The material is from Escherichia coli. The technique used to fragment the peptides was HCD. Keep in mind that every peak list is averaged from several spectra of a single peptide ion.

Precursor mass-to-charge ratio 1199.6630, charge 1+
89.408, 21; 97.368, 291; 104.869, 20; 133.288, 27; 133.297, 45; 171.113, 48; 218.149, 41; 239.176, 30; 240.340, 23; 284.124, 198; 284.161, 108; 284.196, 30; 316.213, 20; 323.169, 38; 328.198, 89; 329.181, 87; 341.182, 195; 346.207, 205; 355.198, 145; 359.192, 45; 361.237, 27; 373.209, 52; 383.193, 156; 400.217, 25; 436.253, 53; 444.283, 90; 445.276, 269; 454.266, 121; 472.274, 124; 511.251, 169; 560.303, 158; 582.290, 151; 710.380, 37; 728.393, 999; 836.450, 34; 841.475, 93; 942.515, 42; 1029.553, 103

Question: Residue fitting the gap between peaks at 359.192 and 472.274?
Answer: Taking the difference yields 113.082, in agreement with leucine or isoleucine (L/I), residue mass 113.084.

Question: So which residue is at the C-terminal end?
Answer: Lysine, symbol K.

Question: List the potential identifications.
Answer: AVSTLPADVQAK
Assignment confidence: 99%
Could also be: none in contention

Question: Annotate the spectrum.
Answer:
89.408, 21 n/a; 97.368, 291 n/a; 104.869, 20 n/a; 133.288, 27 n/a; 133.297, 45 n/a; 171.113, 48 b2; 218.149, 41 y2; 239.176, 30 n/a; 240.340, 23 n/a; 284.124, 198 internal PAD; 284.161, 108 n/a; 284.196, 30 n/a; 316.213, 20 n/a; 323.169, 38 n/a; 328.198, 89 y3-H2O; 329.181, 87 n/a; 341.182, 195 n/a; 346.207, 205 y3; 355.198, 145 n/a; 359.192, 45 b4; 361.237, 27 n/a; 373.209, 52 n/a; 383.193, 156 internal PADV; 400.217, 25 n/a; 436.253, 53 n/a; 444.283, 90 a5; 445.276, 269 y4; 454.266, 121 n/a; 472.274, 124 b5; 511.251, 169 internal PADVQ; 560.303, 158 y5; 582.290, 151 internal PADVQA; 710.380, 37 y7-H2O; 728.393, 999 y7; 836.450, 34 b9-H2O; 841.475, 93 y8; 942.515, 42 y9; 1029.553, 103 y10

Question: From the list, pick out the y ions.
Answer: y2, y3, y4, y5, y7, y8, y9 and y10.

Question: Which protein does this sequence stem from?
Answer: Cell division protein DamX (damX, P11557), residues 402 to 413.

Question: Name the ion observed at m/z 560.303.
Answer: You are looking at y5 at m/z 560.303, which corresponds to the last 5 residues (DVQAK), charge 1+.

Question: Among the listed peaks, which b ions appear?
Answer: b2, b4 and b5.